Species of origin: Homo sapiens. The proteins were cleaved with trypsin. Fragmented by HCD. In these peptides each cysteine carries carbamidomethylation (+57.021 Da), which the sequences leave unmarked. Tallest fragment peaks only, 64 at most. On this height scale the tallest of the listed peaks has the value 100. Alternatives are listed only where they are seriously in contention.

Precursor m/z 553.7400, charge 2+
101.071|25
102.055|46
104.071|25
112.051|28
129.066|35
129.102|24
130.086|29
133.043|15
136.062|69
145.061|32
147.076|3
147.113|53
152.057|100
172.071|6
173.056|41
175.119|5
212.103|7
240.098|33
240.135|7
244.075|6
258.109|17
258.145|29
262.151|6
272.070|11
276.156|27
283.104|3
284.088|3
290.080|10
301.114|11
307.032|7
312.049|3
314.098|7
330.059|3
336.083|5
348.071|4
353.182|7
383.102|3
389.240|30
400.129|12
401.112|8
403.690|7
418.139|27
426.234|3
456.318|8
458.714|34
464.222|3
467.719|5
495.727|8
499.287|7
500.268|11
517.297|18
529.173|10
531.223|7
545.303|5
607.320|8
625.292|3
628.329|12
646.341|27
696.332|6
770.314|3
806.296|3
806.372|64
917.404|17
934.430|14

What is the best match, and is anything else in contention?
{"[Carbamyl]-EQCEQLEK": "firm, 99%"}

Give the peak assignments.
{"101.071": "imm. Q", "102.055": "imm. E", "129.102": "y1-H2O", "130.086": "y1-NH3", "133.043": "imm. C(cam)", "145.061": "a1", "147.113": "y1", "173.056": "b1", "240.098": "int. EQ-H2O", "258.109": "int. EQ", "258.145": "y2-H2O", "272.070": "int. CE-H2O", "276.156": "y2", "283.104": "b2-H2O", "284.088": "b2-NH3", "290.080": "int. CE", "301.114": "b2", "389.240": "y3", "400.129": "int. QCE-H2O", "403.690": "y6 2+", "418.139": "int. QCE", "458.714": "y7-H2O 2+", "467.719": "y7 2+", "499.287": "y4-H2O", "500.268": "y4-NH3", "517.297": "y4", "531.223": "int. CEQL", "628.329": "y5-H2O", "646.341": "y5", "806.372": "y6", "917.404": "y7-NH3", "934.430": "y7"}